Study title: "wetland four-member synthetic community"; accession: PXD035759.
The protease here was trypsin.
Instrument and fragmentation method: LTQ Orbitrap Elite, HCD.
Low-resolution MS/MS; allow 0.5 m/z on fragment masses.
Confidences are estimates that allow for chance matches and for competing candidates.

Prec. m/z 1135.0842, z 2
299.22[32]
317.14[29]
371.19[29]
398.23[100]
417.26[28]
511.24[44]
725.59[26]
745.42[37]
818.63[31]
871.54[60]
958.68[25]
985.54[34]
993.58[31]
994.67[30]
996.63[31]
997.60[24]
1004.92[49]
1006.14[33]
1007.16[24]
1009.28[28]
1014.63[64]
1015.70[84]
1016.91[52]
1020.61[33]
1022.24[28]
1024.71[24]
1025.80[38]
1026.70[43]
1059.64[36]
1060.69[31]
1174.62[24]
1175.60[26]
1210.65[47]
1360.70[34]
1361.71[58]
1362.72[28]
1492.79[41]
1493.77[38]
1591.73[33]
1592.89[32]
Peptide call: IFHIVDGYNPQNPIQDGTIK
Chance of being right: 90%
Formula: C103H157N27O31
Theoretical neutral mass: 2268.1539 Da
Cleavages seen: 7 of 19
Protein's organism: Ruminiclostridium cellulolyticum
Precursor neutral mass: 2268.154 Da
Termini: one end was not made by the enzyme
Labelled peaks: b3 at 398.23, b4 at 511.24, b6 at 725.59, y8 at 871.54, y9 at 985.54, y18^2 at 1004.92, b9 at 1059.64, b9 13C at 1060.69, y11 at 1210.65